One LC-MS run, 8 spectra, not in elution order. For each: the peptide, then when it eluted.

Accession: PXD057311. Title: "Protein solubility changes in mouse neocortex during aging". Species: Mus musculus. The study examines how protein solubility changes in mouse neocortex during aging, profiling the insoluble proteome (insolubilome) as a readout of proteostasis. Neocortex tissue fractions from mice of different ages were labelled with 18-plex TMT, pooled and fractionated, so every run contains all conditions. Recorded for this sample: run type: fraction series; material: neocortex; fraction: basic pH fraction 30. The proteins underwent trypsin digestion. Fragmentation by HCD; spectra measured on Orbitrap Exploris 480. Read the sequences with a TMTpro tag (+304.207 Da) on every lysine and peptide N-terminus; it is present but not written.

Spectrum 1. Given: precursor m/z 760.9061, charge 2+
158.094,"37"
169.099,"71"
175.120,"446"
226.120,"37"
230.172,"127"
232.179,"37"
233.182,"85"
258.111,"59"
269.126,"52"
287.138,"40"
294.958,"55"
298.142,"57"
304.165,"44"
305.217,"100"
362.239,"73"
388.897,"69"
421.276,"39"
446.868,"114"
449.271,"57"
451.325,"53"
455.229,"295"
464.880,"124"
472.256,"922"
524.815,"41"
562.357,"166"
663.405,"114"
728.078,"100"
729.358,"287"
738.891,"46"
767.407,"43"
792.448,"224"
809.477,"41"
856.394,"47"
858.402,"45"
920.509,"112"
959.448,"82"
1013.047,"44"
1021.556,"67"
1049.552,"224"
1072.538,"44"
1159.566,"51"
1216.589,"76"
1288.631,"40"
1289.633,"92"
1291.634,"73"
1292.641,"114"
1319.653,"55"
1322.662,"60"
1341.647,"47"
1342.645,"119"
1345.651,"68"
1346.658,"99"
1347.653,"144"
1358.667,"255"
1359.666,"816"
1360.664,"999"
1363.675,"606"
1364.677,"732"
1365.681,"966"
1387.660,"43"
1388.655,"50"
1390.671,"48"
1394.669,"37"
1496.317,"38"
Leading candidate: GSLTEQEPAER
ID confidence: firm
Fragment ions:
158.094,"37" "y1-NH3"
169.099,"71" "?"
175.120,"446" "y1"
226.120,"37" "?"
230.172,"127" "?"
232.179,"37" "?"
233.182,"85" "?"
258.111,"59" "?"
269.126,"52" "?"
287.138,"40" "y2-NH3"
294.958,"55" "?"
298.142,"57" "int. EPA"
304.165,"44" "y2"
305.217,"100" "cleaved tag"
362.239,"73" "b1"
388.897,"69" "?"
421.276,"39" "a2"
446.868,"114" "?"
449.271,"57" "b2"
451.325,"53" "?"
455.229,"295" "y4-NH3"
464.880,"124" "?"
472.256,"922" "y4"
524.815,"41" "?"
562.357,"166" "b3"
663.405,"114" "b4"
728.078,"100" "?"
729.358,"287" "y6"
738.891,"46" "?"
767.407,"43" "?"
792.448,"224" "b5"
809.477,"41" "?"
856.394,"47" "?"
858.402,"45" "y7"
920.509,"112" "b6"
959.448,"82" "y8"
1013.047,"44" "?"
1021.556,"67" "a7"
1049.552,"224" "b7"
1072.538,"44" "y9"
1159.566,"51" "y10"
1216.589,"76" "?"
1288.631,"40" "?"
1289.633,"92" "?"
1291.634,"73" "?"
1292.641,"114" "?"
1319.653,"55" "?"
1322.662,"60" "?"
1341.647,"47" "?"
1342.645,"119" "?"
1345.651,"68" "?"
1346.658,"99" "?"
1347.653,"144" "?"
1358.667,"255" "?"
1359.666,"816" "?"
1360.664,"999" "?"
1363.675,"606" "?"
1364.677,"732" "?"
1365.681,"966" "?"
1387.660,"43" "?"
1388.655,"50" "?"
1390.671,"48" "?"
1394.669,"37" "?"
1496.317,"38" "?"
Elution time: 31.6 minutes

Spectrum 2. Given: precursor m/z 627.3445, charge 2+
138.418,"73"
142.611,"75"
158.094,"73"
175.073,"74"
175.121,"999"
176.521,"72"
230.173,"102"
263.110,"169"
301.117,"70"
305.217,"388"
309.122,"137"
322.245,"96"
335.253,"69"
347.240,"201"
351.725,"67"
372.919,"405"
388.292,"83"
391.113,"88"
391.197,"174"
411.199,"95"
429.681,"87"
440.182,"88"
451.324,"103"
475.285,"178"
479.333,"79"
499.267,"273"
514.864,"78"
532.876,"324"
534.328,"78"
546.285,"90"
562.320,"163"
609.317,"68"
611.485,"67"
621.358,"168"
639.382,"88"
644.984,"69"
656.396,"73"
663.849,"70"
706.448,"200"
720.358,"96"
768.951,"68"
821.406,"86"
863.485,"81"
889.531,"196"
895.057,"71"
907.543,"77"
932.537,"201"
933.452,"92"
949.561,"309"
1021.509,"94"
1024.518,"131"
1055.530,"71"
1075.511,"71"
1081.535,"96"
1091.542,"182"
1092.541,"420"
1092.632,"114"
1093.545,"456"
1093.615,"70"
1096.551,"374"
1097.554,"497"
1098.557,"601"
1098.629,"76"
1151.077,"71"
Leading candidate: QTSIETDR
ID confidence: good
Fragment ions:
138.418,"73" "?"
142.611,"75" "?"
158.094,"73" "y1-NH3"
175.073,"74" "?"
175.121,"999" "y1"
176.521,"72" "?"
230.173,"102" "?"
263.110,"169" "?"
301.117,"70" "?"
305.217,"388" "cleaved tag"
309.122,"137" "?"
322.245,"96" "?"
335.253,"69" "?"
347.240,"201" "?"
351.725,"67" "?"
372.919,"405" "?"
388.292,"83" "?"
391.113,"88" "?"
391.197,"174" "y3"
411.199,"95" "?"
429.681,"87" "?"
440.182,"88" "?"
451.324,"103" "?"
475.285,"178" "?"
479.333,"79" "?"
499.267,"273" "?"
514.864,"78" "?"
532.876,"324" "?"
534.328,"78" "b2"
546.285,"90" "?"
562.320,"163" "?"
609.317,"68" "?"
611.485,"67" "?"
621.358,"168" "b3"
639.382,"88" "?"
644.984,"69" "?"
656.396,"73" "?"
663.849,"70" "?"
706.448,"200" "?"
720.358,"96" "y6"
768.951,"68" "?"
821.406,"86" "y7"
863.485,"81" "b5"
889.531,"196" "?"
895.057,"71" "?"
907.543,"77" "?"
932.537,"201" "?"
933.452,"92" "?"
949.561,"309" "?"
1021.509,"94" "?"
1024.518,"131" "?"
1055.530,"71" "?"
1075.511,"71" "?"
1081.535,"96" "?"
1091.542,"182" "?"
1092.541,"420" "?"
1092.632,"114" "?"
1093.545,"456" "?"
1093.615,"70" "?"
1096.551,"374" "?"
1097.554,"497" "?"
1098.557,"601" "?"
1098.629,"76" "?"
1151.077,"71" "?"
Elution time: 19.2 minutes

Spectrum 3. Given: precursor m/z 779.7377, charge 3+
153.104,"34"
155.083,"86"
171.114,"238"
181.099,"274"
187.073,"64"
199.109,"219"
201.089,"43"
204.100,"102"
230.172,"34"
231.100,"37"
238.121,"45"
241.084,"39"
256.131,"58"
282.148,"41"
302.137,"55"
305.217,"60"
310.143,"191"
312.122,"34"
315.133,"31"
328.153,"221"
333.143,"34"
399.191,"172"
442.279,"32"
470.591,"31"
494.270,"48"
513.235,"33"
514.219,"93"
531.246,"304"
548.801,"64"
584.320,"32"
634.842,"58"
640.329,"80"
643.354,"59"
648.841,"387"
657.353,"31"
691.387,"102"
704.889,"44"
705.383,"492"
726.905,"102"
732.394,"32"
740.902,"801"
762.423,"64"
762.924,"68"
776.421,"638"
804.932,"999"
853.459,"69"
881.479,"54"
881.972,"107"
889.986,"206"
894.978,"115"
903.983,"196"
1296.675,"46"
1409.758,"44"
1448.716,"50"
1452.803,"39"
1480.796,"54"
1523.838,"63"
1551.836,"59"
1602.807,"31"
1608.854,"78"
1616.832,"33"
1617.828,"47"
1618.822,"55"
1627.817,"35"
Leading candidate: HSNPRAEAELAAGPTPTEAN
ID confidence: firm
Fragment ions:
153.104,"34" "?"
155.083,"86" "int. GP"
171.114,"238" "int. PT-CO"
181.099,"274" "int. PT-H2O"
187.073,"64" "y2-NH3"
199.109,"219" "int. PT"
201.089,"43" "int. AE"
204.100,"102" "y2"
230.172,"34" "?"
231.100,"37" "int. TE"
238.121,"45" "int. GPT-H2O"
241.084,"39" "?"
256.131,"58" "int. GPT"
282.148,"41" "?"
302.137,"55" "int. TEA"
305.217,"60" "cleaved tag"
310.143,"191" "int. PTE-H2O"
312.122,"34" "?"
315.133,"31" "y3-H2O"
328.153,"221" "int. PTE"
333.143,"34" "y3"
399.191,"172" "int. PTEA"
442.279,"32" "b1"
470.591,"31" "?"
494.270,"48" "?"
513.235,"33" "y5-H2O"
514.219,"93" "y5-NH3"
531.246,"304" "y5"
548.801,"64" "b7²⁺"
584.320,"32" "b8²⁺"
634.842,"58" "?"
640.329,"80" "b9-NH3²⁺"
643.354,"59" "b3"
648.841,"387" "b9²⁺"
657.353,"31" "?"
691.387,"102" "?"
704.889,"44" "?"
705.383,"492" "b10²⁺"
726.905,"102" "?"
732.394,"32" "b11-NH3²⁺"
740.902,"801" "b11²⁺"
762.423,"64" "?"
762.924,"68" "?"
776.421,"638" "b12²⁺"
804.932,"999" "b13²⁺"
853.459,"69" "b14²⁺"
881.479,"54" "?"
881.972,"107" "?"
889.986,"206" "?"
894.978,"115" "b15-H2O²⁺"
903.983,"196" "b15²⁺"
1296.675,"46" "b9"
1409.758,"44" "b10"
1448.716,"50" "?"
1452.803,"39" "a11"
1480.796,"54" "b11"
1523.838,"63" "a12"
1551.836,"59" "b12"
1602.807,"31" "?"
1608.854,"78" "b13"
1616.832,"33" "?"
1617.828,"47" "?"
1618.822,"55" "?"
1627.817,"35" "?"
Elution time: 42.0 minutes

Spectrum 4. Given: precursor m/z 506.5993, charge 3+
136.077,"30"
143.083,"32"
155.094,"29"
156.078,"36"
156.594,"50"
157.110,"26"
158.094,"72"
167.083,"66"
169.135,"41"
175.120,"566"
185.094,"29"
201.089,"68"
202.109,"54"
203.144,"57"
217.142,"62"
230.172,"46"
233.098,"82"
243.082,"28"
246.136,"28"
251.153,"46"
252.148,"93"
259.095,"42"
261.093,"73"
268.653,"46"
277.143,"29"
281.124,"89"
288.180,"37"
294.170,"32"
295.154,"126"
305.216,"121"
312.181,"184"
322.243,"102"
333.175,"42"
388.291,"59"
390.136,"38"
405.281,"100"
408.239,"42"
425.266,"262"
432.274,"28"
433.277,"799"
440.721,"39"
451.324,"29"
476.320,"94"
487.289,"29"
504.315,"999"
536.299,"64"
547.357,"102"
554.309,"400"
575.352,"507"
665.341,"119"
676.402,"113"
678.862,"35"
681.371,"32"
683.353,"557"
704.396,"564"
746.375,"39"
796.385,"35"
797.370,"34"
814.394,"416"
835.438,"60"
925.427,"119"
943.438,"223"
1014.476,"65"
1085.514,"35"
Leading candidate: QAAEMEELHR
ID confidence: firm
Fragment ions:
136.077,"30" "?"
143.083,"32" "int. AA"
155.094,"29" "?"
156.078,"36" "?"
156.594,"50" "y2²⁺"
157.110,"26" "y1-H2O"
158.094,"72" "y1-NH3"
167.083,"66" "?"
169.135,"41" "?"
175.120,"566" "y1"
185.094,"29" "?"
201.089,"68" "int. AE"
202.109,"54" "?"
203.144,"57" "?"
217.142,"62" "?"
230.172,"46" "?"
233.098,"82" "int. EM-CO"
243.082,"28" "int. EM-H2O"
246.136,"28" "?"
251.153,"46" "int. LH"
252.148,"93" "?"
259.095,"42" "int. EE"
261.093,"73" "int. EM"
268.653,"46" "y4-H2O²⁺"
277.143,"29" "?"
281.124,"89" "?"
288.180,"37" "?"
294.170,"32" "y2-H2O"
295.154,"126" "y2-NH3"
305.216,"121" "cleaved tag"
312.181,"184" "y2"
322.243,"102" "?"
333.175,"42" "y5-H2O²⁺"
388.291,"59" "?"
390.136,"38" "int. EME"
405.281,"100" "a1"
408.239,"42" "y3-NH3"
425.266,"262" "y3"
432.274,"28" "?"
433.277,"799" "b1"
440.721,"39" "?"
451.324,"29" "?"
476.320,"94" "a2"
487.289,"29" "b2-NH3"
504.315,"999" "b2"
536.299,"64" "y4-H2O"
547.357,"102" "a3"
554.309,"400" "y4"
575.352,"507" "b3"
665.341,"119" "y5-H2O"
676.402,"113" "a4"
678.862,"35" "?"
681.371,"32" "?"
683.353,"557" "y5"
704.396,"564" "b4"
746.375,"39" "?"
796.385,"35" "y6-H2O"
797.370,"34" "y6-NH3"
814.394,"416" "y6"
835.438,"60" "b5"
925.427,"119" "y7-H2O"
943.438,"223" "y7"
1014.476,"65" "y8"
1085.514,"35" "y9"
Elution time: 33.3 minutes

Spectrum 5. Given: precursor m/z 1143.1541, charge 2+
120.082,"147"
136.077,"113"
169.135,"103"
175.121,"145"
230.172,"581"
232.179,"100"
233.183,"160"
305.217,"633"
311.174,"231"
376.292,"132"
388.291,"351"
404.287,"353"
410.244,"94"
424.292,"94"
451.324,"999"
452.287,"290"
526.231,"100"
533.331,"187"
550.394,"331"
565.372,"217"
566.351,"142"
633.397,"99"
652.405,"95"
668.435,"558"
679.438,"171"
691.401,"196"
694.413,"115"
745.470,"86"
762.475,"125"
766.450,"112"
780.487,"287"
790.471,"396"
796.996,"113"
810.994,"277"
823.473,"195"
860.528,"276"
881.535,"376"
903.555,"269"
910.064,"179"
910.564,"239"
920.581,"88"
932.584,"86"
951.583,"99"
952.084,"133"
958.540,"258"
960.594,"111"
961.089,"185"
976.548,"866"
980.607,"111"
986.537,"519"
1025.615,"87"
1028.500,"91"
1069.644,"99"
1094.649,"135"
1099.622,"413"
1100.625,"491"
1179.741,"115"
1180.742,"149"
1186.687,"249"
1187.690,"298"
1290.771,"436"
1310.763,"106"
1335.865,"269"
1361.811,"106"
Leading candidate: FLSNGYIPIPGQQDK
ID confidence: firm
Fragment ions:
120.082,"147" "Imm-F"
136.077,"113" "Imm-Y"
169.135,"103" "?"
175.121,"145" "?"
230.172,"581" "?"
232.179,"100" "?"
233.183,"160" "?"
305.217,"633" "cleaved tag"
311.174,"231" "?"
376.292,"132" "?"
388.291,"351" "?"
404.287,"353" "?"
410.244,"94" "?"
424.292,"94" "a1"
451.324,"999" "y1"
452.287,"290" "b1"
526.231,"100" "int. PGQQD"
533.331,"187" "?"
550.394,"331" "?"
565.372,"217" "b2"
566.351,"142" "y2"
633.397,"99" "?"
652.405,"95" "b3"
668.435,"558" "?"
679.438,"171" "?"
691.401,"196" "?"
694.413,"115" "y3"
745.470,"86" "?"
762.475,"125" "?"
766.450,"112" "b4"
780.487,"287" "?"
790.471,"396" "?"
796.996,"113" "?"
810.994,"277" "?"
823.473,"195" "b5"
860.528,"276" "?"
881.535,"376" "?"
903.555,"269" "?"
910.064,"179" "?"
910.564,"239" "?"
920.581,"88" "?"
932.584,"86" "?"
951.583,"99" "?"
952.084,"133" "?"
958.540,"258" "y6-H2O"
960.594,"111" "?"
961.089,"185" "?"
976.548,"866" "y6"
980.607,"111" "?"
986.537,"519" "b6"
1025.615,"87" "?"
1028.500,"91" "?"
1069.644,"99" "?"
1094.649,"135" "?"
1099.622,"413" "b7"
1100.625,"491" "b7 13C"
1179.741,"115" "?"
1180.742,"149" "?"
1186.687,"249" "y8"
1187.690,"298" "y8 13C"
1290.771,"436" "?"
1310.763,"106" "?"
1335.865,"269" "?"
1361.811,"106" "?"
Likely co-fragmented peptide: VETGVLKPGMVVTFAPVNVTTEVK/3 at m/z 1143.35, with b2 533.331, y2 550.394, y3 679.438, b4 691.401, y4 780.487, b5 790.471, y5 881.535, b6 903.555, y6 980.607, y7 1094.649, y9 1290.771, b7 1335.865, y10 1361.811
Elution time: 91.7 minutes

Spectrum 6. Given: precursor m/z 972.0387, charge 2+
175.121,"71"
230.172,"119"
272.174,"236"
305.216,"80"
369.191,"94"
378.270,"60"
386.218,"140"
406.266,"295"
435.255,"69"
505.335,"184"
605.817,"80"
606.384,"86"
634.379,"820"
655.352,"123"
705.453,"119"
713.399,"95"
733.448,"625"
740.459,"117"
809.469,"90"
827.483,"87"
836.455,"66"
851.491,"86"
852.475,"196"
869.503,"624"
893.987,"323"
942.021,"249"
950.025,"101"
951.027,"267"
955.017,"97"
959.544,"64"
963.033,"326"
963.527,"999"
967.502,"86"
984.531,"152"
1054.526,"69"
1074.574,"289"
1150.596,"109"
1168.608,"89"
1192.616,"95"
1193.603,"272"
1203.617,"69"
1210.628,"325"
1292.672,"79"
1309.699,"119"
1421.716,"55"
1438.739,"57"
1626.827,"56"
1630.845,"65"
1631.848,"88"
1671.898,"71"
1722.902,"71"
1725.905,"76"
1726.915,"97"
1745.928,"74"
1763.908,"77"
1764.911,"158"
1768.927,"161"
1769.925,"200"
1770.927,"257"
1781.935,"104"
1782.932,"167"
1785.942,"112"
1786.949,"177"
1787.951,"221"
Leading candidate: TVEVPEDEVVRNPR
ID confidence: firm
Fragment ions:
175.121,"71" "y1"
230.172,"119" "?"
272.174,"236" "y2"
305.216,"80" "cleaved tag"
369.191,"94" "y3-NH3"
378.270,"60" "a1"
386.218,"140" "y3"
406.266,"295" "b1"
435.255,"69" "y7²⁺"
505.335,"184" "b2"
605.817,"80" "y10²⁺"
606.384,"86" "a3"
634.379,"820" "b3"
655.352,"123" "y11²⁺"
705.453,"119" "a4"
713.399,"95" "?"
733.448,"625" "b4"
740.459,"117" "y6"
809.469,"90" "?"
827.483,"87" "?"
836.455,"66" "b12²⁺"
851.491,"86" "y7-H2O"
852.475,"196" "y7-NH3"
869.503,"624" "y7"
893.987,"323" "?"
942.021,"249" "?"
950.025,"101" "?"
951.027,"267" "?"
955.017,"97" "?"
959.544,"64" "b6"
963.033,"326" "precursor-H2O²⁺"
963.527,"999" "precursor-NH3²⁺"
967.502,"86" "y8-NH3"
984.531,"152" "y8"
1054.526,"69" "?"
1074.574,"289" "b7"
1150.596,"109" "?"
1168.608,"89" "?"
1192.616,"95" "y10-H2O"
1193.603,"272" "y10-NH3"
1203.617,"69" "b8"
1210.628,"325" "y10"
1292.672,"79" "y11-NH3"
1309.699,"119" "y11"
1421.716,"55" "y12-NH3"
1438.739,"57" "y12"
1626.827,"56" "?"
1630.845,"65" "?"
1631.848,"88" "?"
1671.898,"71" "b12"
1722.902,"71" "?"
1725.905,"76" "?"
1726.915,"97" "?"
1745.928,"74" "?"
1763.908,"77" "?"
1764.911,"158" "?"
1768.927,"161" "?"
1769.925,"200" "?"
1770.927,"257" "?"
1781.935,"104" "?"
1782.932,"167" "?"
1785.942,"112" "?"
1786.949,"177" "?"
1787.951,"221" "?"
Elution time: 56.6 minutes

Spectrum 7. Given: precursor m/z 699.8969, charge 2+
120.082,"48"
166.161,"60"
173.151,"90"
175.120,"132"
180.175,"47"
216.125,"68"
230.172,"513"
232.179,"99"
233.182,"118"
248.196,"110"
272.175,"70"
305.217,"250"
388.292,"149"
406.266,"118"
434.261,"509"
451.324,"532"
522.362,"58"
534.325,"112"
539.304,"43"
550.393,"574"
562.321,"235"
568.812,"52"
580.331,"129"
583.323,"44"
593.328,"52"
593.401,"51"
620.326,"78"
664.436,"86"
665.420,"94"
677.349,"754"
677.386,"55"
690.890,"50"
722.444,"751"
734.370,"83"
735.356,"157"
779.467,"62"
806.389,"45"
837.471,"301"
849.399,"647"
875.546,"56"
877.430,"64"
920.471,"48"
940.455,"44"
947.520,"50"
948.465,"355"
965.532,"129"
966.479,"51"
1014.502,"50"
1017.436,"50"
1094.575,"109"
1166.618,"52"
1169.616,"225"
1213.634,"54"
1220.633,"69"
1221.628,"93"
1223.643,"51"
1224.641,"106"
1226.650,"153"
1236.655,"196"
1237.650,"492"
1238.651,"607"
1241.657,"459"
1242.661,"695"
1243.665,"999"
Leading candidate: EADDAAAK
ID confidence: firm
Fragment ions:
120.082,"48" "?"
166.161,"60" "?"
173.151,"90" "?"
175.120,"132" "?"
180.175,"47" "?"
216.125,"68" "?"
230.172,"513" "?"
232.179,"99" "?"
233.182,"118" "?"
248.196,"110" "?"
272.175,"70" "?"
305.217,"250" "cleaved tag"
388.292,"149" "?"
406.266,"118" "a1"
434.261,"509" "b1"
451.324,"532" "y1"
522.362,"58" "y2"
534.325,"112" "?"
539.304,"43" "?"
550.393,"574" "?"
562.321,"235" "?"
568.812,"52" "?"
580.331,"129" "?"
583.323,"44" "?"
593.328,"52" "?"
593.401,"51" "y3"
620.326,"78" "b3"
664.436,"86" "y4"
665.420,"94" "?"
677.349,"754" "?"
677.386,"55" "?"
690.890,"50" "precursor-H2O²⁺"
722.444,"751" "?"
734.370,"83" "?"
735.356,"157" "b4"
779.467,"62" "y5"
806.389,"45" "b5"
837.471,"301" "?"
849.399,"647" "?"
875.546,"56" "?"
877.430,"64" "b6"
920.471,"48" "a7"
940.455,"44" "?"
947.520,"50" "y7-H2O"
948.465,"355" "b7"
965.532,"129" "y7"
966.479,"51" "?"
1014.502,"50" "?"
1017.436,"50" "?"
1094.575,"109" "?"
1166.618,"52" "?"
1169.616,"225" "?"
1213.634,"54" "?"
1220.633,"69" "?"
1221.628,"93" "?"
1223.643,"51" "?"
1224.641,"106" "?"
1226.650,"153" "?"
1236.655,"196" "?"
1237.650,"492" "?"
1238.651,"607" "?"
1241.657,"459" "?"
1242.661,"695" "?"
1243.665,"999" "?"
Elution time: 27.2 minutes

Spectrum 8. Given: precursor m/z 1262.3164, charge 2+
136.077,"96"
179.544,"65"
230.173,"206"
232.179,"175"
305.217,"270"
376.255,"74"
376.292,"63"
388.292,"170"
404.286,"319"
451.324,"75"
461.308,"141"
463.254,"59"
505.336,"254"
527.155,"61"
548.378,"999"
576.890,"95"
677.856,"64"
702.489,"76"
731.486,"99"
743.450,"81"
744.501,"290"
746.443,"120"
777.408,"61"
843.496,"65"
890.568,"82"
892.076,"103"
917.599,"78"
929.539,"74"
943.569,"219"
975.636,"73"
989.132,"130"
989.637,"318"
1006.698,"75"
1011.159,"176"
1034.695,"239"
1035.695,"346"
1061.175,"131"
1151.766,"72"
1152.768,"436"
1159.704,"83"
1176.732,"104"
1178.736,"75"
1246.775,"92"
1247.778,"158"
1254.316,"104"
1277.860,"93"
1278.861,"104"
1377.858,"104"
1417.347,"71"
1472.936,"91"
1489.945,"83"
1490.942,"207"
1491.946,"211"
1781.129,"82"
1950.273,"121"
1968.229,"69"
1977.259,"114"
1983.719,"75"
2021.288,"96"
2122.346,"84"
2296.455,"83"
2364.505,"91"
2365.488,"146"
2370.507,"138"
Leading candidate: VTPKPDTKPVPK
ID confidence: firm
Fragment ions:
136.077,"96" "?"
179.544,"65" "?"
230.173,"206" "?"
232.179,"175" "?"
305.217,"270" "cleaved tag"
376.255,"74" "?"
376.292,"63" "a1"
388.292,"170" "?"
404.286,"319" "b1"
451.324,"75" "y1"
461.308,"141" "?"
463.254,"59" "?"
505.336,"254" "b2"
527.155,"61" "?"
548.378,"999" "y2"
576.890,"95" "?"
677.856,"64" "?"
702.489,"76" "?"
731.486,"99" "?"
743.450,"81" "?"
744.501,"290" "y4"
746.443,"120" "int. KPDT"
777.408,"61" "?"
843.496,"65" "int. PKPDT"
890.568,"82" "b8²⁺"
892.076,"103" "?"
917.599,"78" "?"
929.539,"74" "?"
943.569,"219" "?"
975.636,"73" "?"
989.132,"130" "?"
989.637,"318" "?"
1006.698,"75" "a4"
1011.159,"176" "?"
1034.695,"239" "b4"
1035.695,"346" "?"
1061.175,"131" "?"
1151.766,"72" "?"
1152.768,"436" "?"
1159.704,"83" "?"
1176.732,"104" "?"
1178.736,"75" "?"
1246.775,"92" "b6"
1247.778,"158" "?"
1254.316,"104" "?"
1277.860,"93" "y6"
1278.861,"104" "y6 13C"
1377.858,"104" "?"
1417.347,"71" "?"
1472.936,"91" "?"
1489.945,"83" "y8"
1490.942,"207" "?"
1491.946,"211" "?"
1781.129,"82" "?"
1950.273,"121" "?"
1968.229,"69" "?"
1977.259,"114" "?"
1983.719,"75" "?"
2021.288,"96" "?"
2122.346,"84" "?"
2296.455,"83" "?"
2364.505,"91" "?"
2365.488,"146" "?"
2370.507,"138" "?"
Elution time: 60.6 minutes